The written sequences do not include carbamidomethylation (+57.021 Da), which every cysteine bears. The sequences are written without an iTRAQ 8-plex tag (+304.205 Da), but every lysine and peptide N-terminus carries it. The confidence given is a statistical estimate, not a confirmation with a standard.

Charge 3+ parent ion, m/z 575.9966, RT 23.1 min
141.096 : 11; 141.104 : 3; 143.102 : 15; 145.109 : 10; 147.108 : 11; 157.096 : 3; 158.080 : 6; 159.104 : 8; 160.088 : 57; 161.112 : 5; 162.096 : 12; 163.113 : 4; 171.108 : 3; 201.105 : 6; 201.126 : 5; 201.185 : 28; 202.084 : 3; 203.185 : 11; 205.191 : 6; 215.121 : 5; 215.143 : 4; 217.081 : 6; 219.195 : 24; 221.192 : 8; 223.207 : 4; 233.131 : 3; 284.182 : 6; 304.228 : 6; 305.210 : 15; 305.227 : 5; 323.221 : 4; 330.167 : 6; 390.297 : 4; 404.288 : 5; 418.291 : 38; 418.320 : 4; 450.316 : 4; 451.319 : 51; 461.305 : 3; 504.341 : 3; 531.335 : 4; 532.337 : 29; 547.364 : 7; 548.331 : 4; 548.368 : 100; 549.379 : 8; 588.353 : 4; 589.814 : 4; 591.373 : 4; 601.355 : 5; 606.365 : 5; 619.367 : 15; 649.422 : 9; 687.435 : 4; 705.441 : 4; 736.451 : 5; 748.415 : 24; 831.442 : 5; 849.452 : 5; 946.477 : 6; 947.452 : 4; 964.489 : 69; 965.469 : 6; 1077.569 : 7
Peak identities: y2+ at 548.368, b6+ at 964.489, y1+ at 451.319, b1+ at 418.291, b2+ at 532.337, b4+ at 748.415, intact tag at 305.210, b3+ at 619.367, y3+ at 649.422, b7+ at 1077.569, int. SE at 217.081, int. TDI at 330.167, b6-H2O+ at 946.477, b5+ at 849.452, b5-H2O+ at 831.442, b3-H2O+ at 601.355, b6-NH3+ at 947.452, a1+ at 390.297, a3+ at 591.373, y2-NH3+ at 531.335, a2+ at 504.341
Top candidate: LNSETDITPK (firm, 99%)
Modifications: only the fixed ones
Formula: C61[13C]14H128N18[15N]2O25
Share of listed intensity explained: 54%
Cleavages seen: 9 of 9
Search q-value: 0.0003
Protein's organism: Mus musculus
Measured neutral mass: 1724.968 Da
Order taken from the database: none

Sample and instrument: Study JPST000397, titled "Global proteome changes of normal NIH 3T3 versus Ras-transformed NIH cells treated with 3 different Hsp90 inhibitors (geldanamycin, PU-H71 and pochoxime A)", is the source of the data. This sample is of Mus musculus origin. Protein cleavage by trypsin. MS used: TripleTOF 5600.